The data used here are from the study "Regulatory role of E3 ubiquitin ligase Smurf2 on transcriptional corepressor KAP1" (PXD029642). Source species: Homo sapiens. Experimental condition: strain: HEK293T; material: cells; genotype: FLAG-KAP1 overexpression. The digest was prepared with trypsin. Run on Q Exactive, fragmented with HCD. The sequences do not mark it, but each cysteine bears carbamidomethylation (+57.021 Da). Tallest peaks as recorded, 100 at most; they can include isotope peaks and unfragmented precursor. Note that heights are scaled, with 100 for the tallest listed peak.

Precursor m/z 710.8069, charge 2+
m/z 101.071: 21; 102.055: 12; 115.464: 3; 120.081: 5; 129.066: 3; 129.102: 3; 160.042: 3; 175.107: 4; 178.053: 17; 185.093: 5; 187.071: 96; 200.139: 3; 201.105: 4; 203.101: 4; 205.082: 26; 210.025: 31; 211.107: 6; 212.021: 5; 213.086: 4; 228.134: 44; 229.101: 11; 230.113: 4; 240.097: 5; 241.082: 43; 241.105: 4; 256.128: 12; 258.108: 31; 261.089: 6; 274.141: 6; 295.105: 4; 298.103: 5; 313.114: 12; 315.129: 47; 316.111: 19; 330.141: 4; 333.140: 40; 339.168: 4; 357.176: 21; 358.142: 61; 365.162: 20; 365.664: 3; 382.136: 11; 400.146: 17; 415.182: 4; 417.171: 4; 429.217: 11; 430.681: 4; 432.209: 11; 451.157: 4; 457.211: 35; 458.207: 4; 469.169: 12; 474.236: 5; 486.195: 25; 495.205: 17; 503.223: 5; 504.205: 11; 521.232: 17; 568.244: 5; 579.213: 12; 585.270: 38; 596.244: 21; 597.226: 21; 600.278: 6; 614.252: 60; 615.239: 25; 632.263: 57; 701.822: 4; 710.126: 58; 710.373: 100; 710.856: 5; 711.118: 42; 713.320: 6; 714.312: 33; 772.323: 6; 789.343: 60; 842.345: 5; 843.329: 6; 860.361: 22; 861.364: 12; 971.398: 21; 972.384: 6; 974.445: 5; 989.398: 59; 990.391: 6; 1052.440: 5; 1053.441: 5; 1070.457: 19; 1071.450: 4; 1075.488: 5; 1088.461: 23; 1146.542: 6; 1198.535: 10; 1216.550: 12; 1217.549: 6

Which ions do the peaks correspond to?
y2 +EG = 205.082, y3 +Q = 333.140, y4 +V = 432.209, y7 +PME = 789.343, b4 = 330.141, b5 +S = 417.171, b6 +S = 504.205, b7 +Q = 632.263, b9 +PM = 860.361, b10 +E = 989.398, b11 +V = 1088.461, y2-H2O = 187.071, y3-H2O = 315.129, y3-NH3 = 316.111, y4-NH3 = 415.182, y7-NH3 = 772.323, b4-NH3 = 313.114, b5-NH3 = 400.146, b6-H2O = 486.195, b7-H2O = 614.252, b7-NH3 = 615.239, b9-H2O = 842.345, b9-NH3 = 843.329, b11-H2O = 1070.457, a1 = 101.071, VQ-CO internal = 200.139, PM-CO internal = 201.105, VQ internal = 228.134, PM internal = 229.101, QE-CO internal = 230.113, QE-H2O internal = 240.097, QE internal = 258.108, ME internal = 261.089, EVQ-H2O internal = 339.168, EVQ internal = 357.176, PME internal = 358.142, PMEV internal = 457.211, PMEVQ internal = 585.270, PMEVQE internal = 714.312, E immonium = 102.055, b9 isotope = 861.364

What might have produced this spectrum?
QGSGSSQPMEVQEG
Certainty: firm, 99%

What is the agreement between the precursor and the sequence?
A theoretical m/z of 710.8041 puts the error at +4.0 ppm.

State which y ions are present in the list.
y2, y3, y4 and y7.

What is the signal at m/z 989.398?
The peak at m/z 989.398 is the ion b10, which here means the first 10 residues (QGSGSSQPME), charge 1+.